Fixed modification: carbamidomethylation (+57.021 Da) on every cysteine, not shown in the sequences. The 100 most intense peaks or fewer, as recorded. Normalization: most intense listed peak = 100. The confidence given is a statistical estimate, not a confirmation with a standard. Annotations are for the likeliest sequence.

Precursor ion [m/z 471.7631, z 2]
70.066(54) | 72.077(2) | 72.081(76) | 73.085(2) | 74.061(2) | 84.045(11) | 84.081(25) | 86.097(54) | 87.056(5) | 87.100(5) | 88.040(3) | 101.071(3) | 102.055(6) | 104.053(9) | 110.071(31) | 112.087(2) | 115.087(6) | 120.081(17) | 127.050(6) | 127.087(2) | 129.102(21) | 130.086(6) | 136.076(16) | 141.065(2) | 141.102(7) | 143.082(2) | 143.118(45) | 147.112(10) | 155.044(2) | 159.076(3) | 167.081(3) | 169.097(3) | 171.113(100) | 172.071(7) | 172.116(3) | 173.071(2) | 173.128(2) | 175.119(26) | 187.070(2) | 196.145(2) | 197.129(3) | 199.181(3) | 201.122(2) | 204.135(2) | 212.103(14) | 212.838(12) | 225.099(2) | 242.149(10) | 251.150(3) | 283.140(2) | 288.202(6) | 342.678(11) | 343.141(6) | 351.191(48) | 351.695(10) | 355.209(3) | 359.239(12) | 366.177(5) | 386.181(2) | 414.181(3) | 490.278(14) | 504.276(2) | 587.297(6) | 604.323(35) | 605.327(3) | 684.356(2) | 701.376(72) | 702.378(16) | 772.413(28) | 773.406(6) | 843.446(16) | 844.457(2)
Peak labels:
y1: 175.119
y2: 288.202
y3: 359.239
y4: 490.278
y5: 604.323
y6: 701.376
y6++: 351.191
y7: 772.413
y8: 843.446
b2: 171.113
b3: 242.149
y5-NH3: 587.297
y6-NH3++: 342.678
a2: 143.118
internal AA-CO: 115.087
internal AP-CO: 141.102
internal AA: 143.082
internal AP: 169.097
internal PN: 212.103
internal APN: 283.140
internal PNM: 343.141
internal APNM: 414.181
P immonium: 70.066
V immonium: 72.081
L/I immonium: 86.097
N immonium: 87.056
M immonium: 104.053
R-NH3 immonium: 112.087
V immonium iso1: 73.085
L/I immonium iso1: 87.100
b2 iso1: 172.116
y6++ iso1: 351.695
y5 iso1: 605.327
y6 iso1: 702.378
y8 iso1: 844.457
Top hit: VAAPNMALR (99%)
Mods: none | Formula: C40H71N13O11S | Precursor error: -0.0 ppm | Cleavages seen: 8 of 8 | Protein: Acyl-CoA dehydrogenase (DPMN_187919, A0A9D4DPW6) | Stretches of unproven order: none

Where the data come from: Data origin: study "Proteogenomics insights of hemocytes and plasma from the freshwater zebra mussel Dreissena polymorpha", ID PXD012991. The sample analysed here came from Dreissena polymorpha. The sample was digested using trypsin. What were the spectra measured on? Q Exactive.